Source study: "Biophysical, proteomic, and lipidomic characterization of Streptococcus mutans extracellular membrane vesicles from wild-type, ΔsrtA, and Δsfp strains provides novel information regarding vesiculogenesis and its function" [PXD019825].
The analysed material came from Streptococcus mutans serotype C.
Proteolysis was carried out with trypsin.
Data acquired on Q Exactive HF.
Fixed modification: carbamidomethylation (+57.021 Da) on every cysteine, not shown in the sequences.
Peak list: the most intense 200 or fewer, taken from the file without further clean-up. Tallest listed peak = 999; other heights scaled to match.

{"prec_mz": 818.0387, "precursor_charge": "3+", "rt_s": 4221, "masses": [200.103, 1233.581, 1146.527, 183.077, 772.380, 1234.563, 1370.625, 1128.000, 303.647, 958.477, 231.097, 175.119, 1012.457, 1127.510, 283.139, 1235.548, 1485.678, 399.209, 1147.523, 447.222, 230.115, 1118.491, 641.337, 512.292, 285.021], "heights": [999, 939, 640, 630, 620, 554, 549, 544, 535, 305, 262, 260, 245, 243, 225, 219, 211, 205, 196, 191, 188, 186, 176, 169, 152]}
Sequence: AQTEFLDYNHSGMSVMELSHR (0.99)
PTMs: none
Chemical formula: C104H158N30O35S2
Precursor mass error: -0.2 ppm
Matched intensity: 69%
Source protein: Phosphoserine aminotransferase (serC, Q8DSV3)
Residues: 21-41
Organism: Streptococcus mutans
Identified fragments:
175.119: y1
183.077: b2-NH3
200.103: b2
230.115: int QT
231.097: int TE
283.139: b3-H2O
399.209: y3
512.292: y4
641.337: y5
772.380: y6
958.477: y8
1118.491: y19-NH3^2+
1146.527: y10
1147.523: y10 M+1
1233.581: y11
1370.625: y12